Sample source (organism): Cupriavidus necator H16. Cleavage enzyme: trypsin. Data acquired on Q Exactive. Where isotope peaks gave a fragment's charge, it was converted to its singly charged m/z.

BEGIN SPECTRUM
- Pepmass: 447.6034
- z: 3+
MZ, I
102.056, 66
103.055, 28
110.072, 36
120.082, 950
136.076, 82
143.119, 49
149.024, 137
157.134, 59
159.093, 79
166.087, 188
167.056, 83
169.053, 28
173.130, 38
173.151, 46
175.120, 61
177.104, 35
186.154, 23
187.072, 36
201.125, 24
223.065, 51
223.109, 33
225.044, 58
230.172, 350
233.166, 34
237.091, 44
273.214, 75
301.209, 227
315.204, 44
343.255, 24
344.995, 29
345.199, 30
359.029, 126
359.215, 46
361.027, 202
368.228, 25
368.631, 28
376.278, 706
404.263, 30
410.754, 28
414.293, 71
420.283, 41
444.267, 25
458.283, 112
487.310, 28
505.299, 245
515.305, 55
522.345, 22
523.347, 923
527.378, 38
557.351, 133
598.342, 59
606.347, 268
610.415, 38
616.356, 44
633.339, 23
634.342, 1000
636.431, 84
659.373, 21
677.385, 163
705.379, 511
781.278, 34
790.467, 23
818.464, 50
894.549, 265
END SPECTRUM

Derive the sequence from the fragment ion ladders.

The 3+ precursor at m/z 447.6034 corresponds to a neutral mass of 1339.788 Da.

y series read C-terminus first; origin at water plus a proton (19.018):
y1 376.278: +357.260 = K(+229.16)
y2 523.347: +147.069 = F
y3 636.431: +113.084 = L/I
From the last y ion to the whole peptide (MH+): 704.36 = a stretch of undetermined residues

In the b series, reading runs from the N-terminus and begins at a proton (1.007):
b1 301.209: +300.202 = A with the terminal +229.16
b3 505.299: +204.090 = a gap, perhaps F + G
b4 634.342: +129.043 = E
b5 705.379: +71.037 = A
b6 818.464: +113.085 = L/I
The last b ion falls 504.32 short of MH+ minus water, which corresponds to a gap, perhaps F + K(+229.16)

Partial sequence: [TMT6plex]-A[204.090]EALFK[TMT6plex]. L is written for L/I.

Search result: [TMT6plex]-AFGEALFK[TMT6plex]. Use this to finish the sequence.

Gap 204.090 -> FG (204.090)
Its calculated mass is 1339.791 Da, and the precursor gives 1339.788.

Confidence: 99%
Annotation:
376.278 → y1+
523.347 → y2+
636.431 → y3+
301.209 → b1+
505.299 → b3+
634.342 → b4+
705.379 → b5+
818.464 → b6+
273.214 → a1+
420.283 → a2+
606.347 → a4+
677.385 → a5+
790.467 → a6+
187.072 → GE internal
102.056 → imm E
120.082 → imm F
230.172 → whole tag